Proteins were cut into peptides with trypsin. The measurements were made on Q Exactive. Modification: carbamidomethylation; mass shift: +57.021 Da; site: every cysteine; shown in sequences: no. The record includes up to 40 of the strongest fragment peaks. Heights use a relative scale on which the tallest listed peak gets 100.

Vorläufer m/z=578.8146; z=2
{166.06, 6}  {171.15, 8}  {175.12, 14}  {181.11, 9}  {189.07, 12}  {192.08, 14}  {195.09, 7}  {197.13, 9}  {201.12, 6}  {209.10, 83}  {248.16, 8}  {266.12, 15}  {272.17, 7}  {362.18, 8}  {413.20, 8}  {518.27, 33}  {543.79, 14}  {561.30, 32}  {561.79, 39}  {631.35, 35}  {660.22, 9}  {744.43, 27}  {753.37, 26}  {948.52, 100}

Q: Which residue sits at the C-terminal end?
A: Arginine, i.e. R.

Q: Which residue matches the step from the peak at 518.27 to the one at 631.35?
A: For a gap of 113.08, the match is leucine or isoleucine (L/I), with residue mass 113.08.

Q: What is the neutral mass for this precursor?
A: (m/z − 1.00728) × 2 = 1155.615 Da.

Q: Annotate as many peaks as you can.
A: 175.12 -> y1 | 518.27 -> y6 | 631.35 -> y7 | 744.43 -> y8 | 948.52 -> y10 | 209.10 -> b2 | 266.12 -> b3 | 181.11 -> a2 | 195.09 -> HG internal

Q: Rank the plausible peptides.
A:
1) AHGFLIGGTAGR (0.99)

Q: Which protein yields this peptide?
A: Pyruvate dehydrogenase E1 component (aceE, Q59637), residues 613 to 624.